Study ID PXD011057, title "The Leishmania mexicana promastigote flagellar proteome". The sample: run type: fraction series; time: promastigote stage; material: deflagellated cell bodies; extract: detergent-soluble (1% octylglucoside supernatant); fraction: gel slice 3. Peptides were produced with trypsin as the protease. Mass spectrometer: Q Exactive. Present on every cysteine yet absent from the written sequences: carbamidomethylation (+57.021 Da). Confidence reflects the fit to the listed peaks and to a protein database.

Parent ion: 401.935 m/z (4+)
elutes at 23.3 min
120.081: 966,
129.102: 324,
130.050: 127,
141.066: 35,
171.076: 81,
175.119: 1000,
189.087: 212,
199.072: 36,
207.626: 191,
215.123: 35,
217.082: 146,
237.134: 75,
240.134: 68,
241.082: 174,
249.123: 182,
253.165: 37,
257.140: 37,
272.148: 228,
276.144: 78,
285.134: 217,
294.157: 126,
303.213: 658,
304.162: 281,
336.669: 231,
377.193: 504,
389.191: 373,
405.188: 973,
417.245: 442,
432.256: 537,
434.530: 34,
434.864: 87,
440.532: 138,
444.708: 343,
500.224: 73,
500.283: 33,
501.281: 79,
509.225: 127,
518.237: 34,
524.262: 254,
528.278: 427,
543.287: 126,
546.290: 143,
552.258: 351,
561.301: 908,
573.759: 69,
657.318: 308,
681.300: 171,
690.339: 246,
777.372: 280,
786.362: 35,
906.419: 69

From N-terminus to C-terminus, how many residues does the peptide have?
Number of residues: 13.

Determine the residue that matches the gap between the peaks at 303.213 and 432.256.
A gap of 129.043 fits glutamate (E), residue mass 129.043.

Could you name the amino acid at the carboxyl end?
Arginine, written R.

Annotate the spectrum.
* 120.081 = Imm-F
* 175.119 = y1
* 189.087 = internal ES-CO
* 199.072 = internal ES-H2O
* 207.626 = y3-H2O(2+)
* 217.082 = internal ES
* 237.134 = internal VH
* 257.140 = internal HF-CO
* 272.148 = y4-H2O(2+)
* 285.134 = internal HF
* 294.157 = internal GVH
* 303.213 = y2
* 336.669 = y5-H2O(2+)
* 389.191 = y6(2+)
* 405.188 = b4-H2O
* 432.256 = y3
* 440.532 = y10(3+)
* 444.708 = y7-H2O(2+)
* 509.225 = y8-H2O(2+)
* 518.237 = y8(2+)
* 543.287 = y4-H2O
* 552.258 = b5-H2O
* 561.301 = y4
* 681.300 = b6-H2O
* 690.339 = y5
* 777.372 = y6
* 906.419 = y7

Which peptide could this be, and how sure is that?
EGVHFEESEEEKR (high, 99%)

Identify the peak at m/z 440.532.
m/z 440.532 = y10(3+); the last 10 residues (HFEESEEEKR), charge 3+.

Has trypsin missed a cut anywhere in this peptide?
The peptide has 1, after K12.

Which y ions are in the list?
y1, y2, y3, y4, y5, y6, y7, y8 and y10.

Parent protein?
Heat shock protein 83-1 (LMXM_32_0312, E9B3L2), residues 519 to 531.